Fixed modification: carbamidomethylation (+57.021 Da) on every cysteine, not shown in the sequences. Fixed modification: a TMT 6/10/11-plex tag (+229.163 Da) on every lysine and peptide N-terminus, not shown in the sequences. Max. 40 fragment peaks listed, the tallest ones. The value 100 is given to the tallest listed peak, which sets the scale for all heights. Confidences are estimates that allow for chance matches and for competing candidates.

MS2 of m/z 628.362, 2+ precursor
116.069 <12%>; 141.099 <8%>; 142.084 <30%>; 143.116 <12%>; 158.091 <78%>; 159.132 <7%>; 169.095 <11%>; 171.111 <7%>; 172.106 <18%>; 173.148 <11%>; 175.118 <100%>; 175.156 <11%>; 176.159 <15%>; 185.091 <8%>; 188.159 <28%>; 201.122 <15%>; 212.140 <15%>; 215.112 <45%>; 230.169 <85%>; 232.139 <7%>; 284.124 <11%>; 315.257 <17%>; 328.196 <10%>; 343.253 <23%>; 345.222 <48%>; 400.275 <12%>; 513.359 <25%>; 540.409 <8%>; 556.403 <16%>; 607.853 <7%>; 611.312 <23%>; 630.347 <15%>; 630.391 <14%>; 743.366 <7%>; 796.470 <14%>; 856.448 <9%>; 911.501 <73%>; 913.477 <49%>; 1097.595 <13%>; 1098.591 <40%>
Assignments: 175.12: y1, 232.14: y2, 345.22: y3, 743.37: y7, 856.45: y8, 913.48: y9, 343.25: b1, 400.28: b2, 513.36: b3, 796.47: b6, 911.50: b7, 158.09: y1-NH3, 215.11: y2-NH3, 328.20: y3-NH3, 611.31: y6-NH3, 315.26: a1, 143.12: internal-GL-CO, 169.10: internal-PA, 171.11: internal-GL, 284.12: internal-DPA, 230.17: whole tag
Potential peptides:
#1 LGLDPADLGR [99%]
Modifications: only the fixed ones | Molecular formula: C52[13C]4H95N14[15N]O17 | Calculated mass: 1254.7135 Da | Bonds covered: 7 of 9 | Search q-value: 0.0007 | From protein: ABC transporter domain-containing protein (HaLaN_03677, A0A699YF23) | Residues the ladder does not order: D4-A6

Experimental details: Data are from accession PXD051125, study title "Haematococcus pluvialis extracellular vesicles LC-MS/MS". Conditions of this sample: organism: Haematococcus pluvialis; material: extracellular vesicles from culture medium; treatment: high light (350 µmol/m2/s) and sodium acetate (45 mM) stress; extract: exosome protein extraction kit, tryptic peptides; method: TMT labelling, HPLC fractionation, LC-MS/MS. The peptides come from proteins digested with trypsin.